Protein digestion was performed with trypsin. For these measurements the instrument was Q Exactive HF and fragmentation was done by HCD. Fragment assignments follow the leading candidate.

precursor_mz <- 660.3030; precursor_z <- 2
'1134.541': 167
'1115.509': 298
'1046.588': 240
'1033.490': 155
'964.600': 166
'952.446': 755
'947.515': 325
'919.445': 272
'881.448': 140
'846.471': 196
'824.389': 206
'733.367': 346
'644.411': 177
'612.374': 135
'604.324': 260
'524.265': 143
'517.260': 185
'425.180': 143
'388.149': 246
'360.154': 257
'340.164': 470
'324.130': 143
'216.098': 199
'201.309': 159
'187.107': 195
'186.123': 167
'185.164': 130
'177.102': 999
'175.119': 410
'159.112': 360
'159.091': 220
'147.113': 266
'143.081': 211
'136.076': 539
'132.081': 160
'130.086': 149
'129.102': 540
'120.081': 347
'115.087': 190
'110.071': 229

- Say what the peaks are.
  175.119 → y1 +R
524.265 → y4 +MFA
824.389 → y6 +YH
952.446 → y8 +GA
1115.509 → y9 +Y
425.180 → b3 +(cam)-FYG
177.102 → a1
340.164 → a2
110.071 → imm H
120.081 → imm F
136.076 → imm Y

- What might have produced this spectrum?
  (cam)-FYGAYHMFAR
Conf.: fairly high, 85%
Close rivals: something else - very low, 15%